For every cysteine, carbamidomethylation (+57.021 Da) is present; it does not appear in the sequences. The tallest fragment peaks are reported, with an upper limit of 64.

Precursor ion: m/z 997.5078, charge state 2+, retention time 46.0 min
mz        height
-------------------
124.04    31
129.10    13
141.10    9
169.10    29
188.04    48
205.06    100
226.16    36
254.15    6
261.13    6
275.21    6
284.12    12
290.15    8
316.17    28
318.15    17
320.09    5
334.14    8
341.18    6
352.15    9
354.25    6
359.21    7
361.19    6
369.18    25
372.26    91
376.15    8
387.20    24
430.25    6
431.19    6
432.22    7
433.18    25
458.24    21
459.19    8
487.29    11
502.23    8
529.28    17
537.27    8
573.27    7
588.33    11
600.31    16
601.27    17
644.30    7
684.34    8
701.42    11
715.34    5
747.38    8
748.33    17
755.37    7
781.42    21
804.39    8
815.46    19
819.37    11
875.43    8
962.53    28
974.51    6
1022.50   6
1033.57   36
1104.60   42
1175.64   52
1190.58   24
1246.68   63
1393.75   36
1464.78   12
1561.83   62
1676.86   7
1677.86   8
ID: GM[+15.9949]LDPAFAAAAFNLTDPKK [very high, 99%]
PTMs: oxidation on M2
Elemental formula: C90H140N22O27S
Calculated mass: 1992.9979 Da
Bonds covered: 16 of 18
Order not shown by the fragments: G1-M2
Marked peaks: y2 +KK 275.21 | y3 +P 372.26 | y4 +D 487.29 | y5 +T 588.33 | y6 +L 701.42 | y7 +N 815.46 | y8 +F 962.53 | y9 +A 1033.57 | y10 +A 1104.60 | y11 +A 1175.64 | y12 +A 1246.68 | y13 +F 1393.75 | y14 +A 1464.78 | y15 +P 1561.83 | y15²⁺ 781.42 | y16 +D 1676.86 | b2 +GM[+15.9949] 205.06 | b3 +L 318.15 | b4 +D 433.18 | b6 +PA 601.27 | b7 +F 748.33 | b8 +A 819.37 | y1-H2O 129.10 | y3-H2O 354.25 | b3-CH4SO 254.15 | b4-CH4SO 369.18 | b6-CH4SO 537.27 | b7-CH4SO 684.34 | b8-CH4SO 755.37 | a3 290.15 | a6 573.27 | int(PA-CO) 141.10 | int(PA) 169.10 | int(PK) 226.16 | int(M[+15.9949]L) 261.13 | int(DPA) 284.12 | int(PAF) 316.17 | int(DPK) 341.18 | int(AFAA) 361.19 | int(M[+15.9949]LD) 376.15 | int(PAFA) 387.20 | int(DPAF) 431.19 | int(PAFAA) 458.24 | int(PAFAAA) 529.28 | y16+i 1677.86

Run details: The sample was obtained from Prevotella intermedia ATCC 25611 = DSM 20706. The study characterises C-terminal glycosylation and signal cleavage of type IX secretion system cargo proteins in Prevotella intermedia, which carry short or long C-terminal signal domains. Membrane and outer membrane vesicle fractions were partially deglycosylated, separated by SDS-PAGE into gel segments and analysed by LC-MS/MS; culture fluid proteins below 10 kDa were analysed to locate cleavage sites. Sample conditions: strain: ATCC 25611; medium: brain-heart infusion and tryptic soy broth with hemin, vitamin K and cysteine; time: 24 h growth. Peptides were generated by digestion with trypsin. Acquired on Orbitrap Fusion Lumos.